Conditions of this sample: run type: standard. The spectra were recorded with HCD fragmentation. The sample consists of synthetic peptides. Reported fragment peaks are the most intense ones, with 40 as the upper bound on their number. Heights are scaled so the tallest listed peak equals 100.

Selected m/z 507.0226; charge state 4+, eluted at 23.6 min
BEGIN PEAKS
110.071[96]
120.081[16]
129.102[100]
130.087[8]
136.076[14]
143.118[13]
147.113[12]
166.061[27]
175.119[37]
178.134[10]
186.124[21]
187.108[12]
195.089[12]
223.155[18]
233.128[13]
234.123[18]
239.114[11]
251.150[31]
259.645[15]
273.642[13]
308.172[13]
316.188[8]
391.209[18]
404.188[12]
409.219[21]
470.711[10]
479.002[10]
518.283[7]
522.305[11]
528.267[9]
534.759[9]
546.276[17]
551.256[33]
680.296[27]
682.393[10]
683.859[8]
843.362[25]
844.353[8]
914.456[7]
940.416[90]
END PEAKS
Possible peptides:
* IHGLTHIGKKPYEFNDR | secure, 99%
Mods: none; Calculated monoisotopic mass: 2024.0592 Da; Error: +1.0 ppm; Share of listed intensity explained: 61%; Precursor neutral mass: 2024.061 Da
Ion assignments:
  175.12 y1
  404.19 y3
  551.26 y4
  680.30 y5
  843.36 y6
  940.42 y7
  470.71 y7 2+
  534.76 y8 2+
  683.86 y11 2+
  251.15 b2
  308.17 b3
  522.31 b5
  223.16 a2
  186.12 internal GK
  195.09 internal HG
  239.11 internal TH
  409.22 internal HGLT
  110.07 H immonium
  120.08 F immonium
  136.08 Y immonium